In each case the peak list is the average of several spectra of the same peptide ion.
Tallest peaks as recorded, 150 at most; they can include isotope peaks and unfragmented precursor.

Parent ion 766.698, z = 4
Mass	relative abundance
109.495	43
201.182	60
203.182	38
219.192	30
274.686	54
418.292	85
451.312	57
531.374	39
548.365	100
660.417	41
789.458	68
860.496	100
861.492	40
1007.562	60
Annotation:
451.312  y1 +K[iTRAQ8plex]
548.365  y2 +P
274.686  y2 2+
418.292  b1 +[iTRAQ8plex]-I
531.374  b2 +I
660.417  b3 +E
789.458  b4 +E
860.496  b5 +A
1007.562  b6 +F
861.492  b5 isotope
Peptide: [iTRAQ8plex]-IIEEAFFLATSGRPGPVLVDVPK[iTRAQ8plex]
Conf.: strong, 90%
Other contenders: none
Mods: an iTRAQ 8-plex tag on the N-terminus and an iTRAQ 8-plex tag on K23 | Molecular formula: C129[13C]14H231N33[15N]2O38 | Calculated mass: 3062.7630 Da | Share of listed intensity explained: 79% | Bonds covered: 8 of 22 | From protein: Acetolactate synthase, chloroplastic (ALS, P17597) | Position in protein: 234-256 | Residues whose order the peaks leave open: F7-V21

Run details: The biological material was derived from Arabidopsis thaliana. Fragmented by HCD.